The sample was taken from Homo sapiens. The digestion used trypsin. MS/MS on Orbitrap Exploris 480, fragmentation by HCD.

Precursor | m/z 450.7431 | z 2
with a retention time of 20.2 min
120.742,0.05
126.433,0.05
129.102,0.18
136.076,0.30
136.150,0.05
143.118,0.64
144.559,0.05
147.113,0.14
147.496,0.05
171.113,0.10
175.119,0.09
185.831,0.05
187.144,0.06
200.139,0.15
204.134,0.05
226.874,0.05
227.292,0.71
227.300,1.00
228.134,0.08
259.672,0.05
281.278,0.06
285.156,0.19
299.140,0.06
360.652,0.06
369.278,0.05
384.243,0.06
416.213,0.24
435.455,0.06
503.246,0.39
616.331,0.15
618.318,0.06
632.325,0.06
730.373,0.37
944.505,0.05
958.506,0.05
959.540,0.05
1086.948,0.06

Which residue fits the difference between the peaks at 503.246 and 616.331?
Gap: 113.085 | Match: leucine or isoleucine (L/I) | Residue mass: 113.084

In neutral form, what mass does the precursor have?
899.472 Da, from (m/z − 1.00728) × 2.

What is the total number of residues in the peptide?
9 residues.

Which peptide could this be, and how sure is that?
GINISPDGK
Confidence: near certain, 99%

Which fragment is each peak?
y1 (147.113); y2 (204.134); y4 (416.213); y5 (503.246); y6 (616.331); y7 (730.373); b2 (171.113); b3 (285.156); y1-18 (129.102); a2 (143.118)

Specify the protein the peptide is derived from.
Serum paraoxonase/arylesterase 1 (PON1, P27169), residues 225 to 233.

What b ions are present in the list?
b2 and b3.

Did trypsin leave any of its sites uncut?
No, none.

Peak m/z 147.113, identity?
The peak at m/z 147.113 is y1: the last residue (K), charge 1+.